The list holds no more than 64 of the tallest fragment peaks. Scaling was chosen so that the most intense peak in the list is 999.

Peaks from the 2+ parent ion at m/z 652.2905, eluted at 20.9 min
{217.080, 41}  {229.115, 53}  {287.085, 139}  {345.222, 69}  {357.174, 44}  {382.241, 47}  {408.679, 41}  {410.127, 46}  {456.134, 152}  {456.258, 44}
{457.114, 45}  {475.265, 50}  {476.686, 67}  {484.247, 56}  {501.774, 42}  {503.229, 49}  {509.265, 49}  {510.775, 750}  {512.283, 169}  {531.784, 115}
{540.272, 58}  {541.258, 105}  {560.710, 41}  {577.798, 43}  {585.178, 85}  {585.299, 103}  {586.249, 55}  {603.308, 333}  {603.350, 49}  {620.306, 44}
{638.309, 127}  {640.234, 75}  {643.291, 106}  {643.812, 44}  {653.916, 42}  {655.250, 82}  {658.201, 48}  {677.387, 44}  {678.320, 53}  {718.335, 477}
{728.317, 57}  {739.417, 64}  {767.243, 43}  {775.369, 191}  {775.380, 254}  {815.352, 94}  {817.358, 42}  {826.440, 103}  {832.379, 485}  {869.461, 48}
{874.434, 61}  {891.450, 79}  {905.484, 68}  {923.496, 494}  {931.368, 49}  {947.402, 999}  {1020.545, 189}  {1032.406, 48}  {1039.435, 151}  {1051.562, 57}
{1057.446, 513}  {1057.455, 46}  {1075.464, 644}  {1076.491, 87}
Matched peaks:
345.222,y3
603.308,y5
718.335,y6
832.379,y7
947.402,y8
1075.464,y9
229.115,b2
357.174,b3
586.249,b5
456.258,y4-18
585.299,y5-18
815.352,y7-17
1057.455,y9-18
643.291,precursor-18^2
Ranking:
* DIQDNDEEAVR - 99%
PTMs: none
Elemental formula: C51H82N16O24
Precursor error: -1.8 ppm
Backbone bonds with an ion: 6 of 10

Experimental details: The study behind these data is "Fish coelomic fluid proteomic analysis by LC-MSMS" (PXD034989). Cleavage enzyme: trypsin. Acquired on timsTOF Pro.